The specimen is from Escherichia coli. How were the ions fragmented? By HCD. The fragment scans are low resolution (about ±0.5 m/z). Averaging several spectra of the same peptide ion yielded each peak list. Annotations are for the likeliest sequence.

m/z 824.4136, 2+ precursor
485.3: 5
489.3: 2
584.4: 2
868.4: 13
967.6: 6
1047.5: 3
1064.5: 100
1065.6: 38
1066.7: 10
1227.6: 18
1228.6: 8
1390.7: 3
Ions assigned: [(489.3, "y(4)"), (868.4, "y(7) +TMF"), (967.6, "y(8) +V"), (1064.5, "y(9) +P"), (1227.6, "y(10) +Y"), (1390.7, "y(11) +Y"), (584.4, "b(5)"), (1047.5, "y(9)-NH3"), (1065.6, "y(9) M+1")]
First choice: VASYYPVTMFSQVR 90%
Modified residues: none; Matched intensity: 89%; Bond coverage: 6 of 13; Protein's organism: Escherichia coli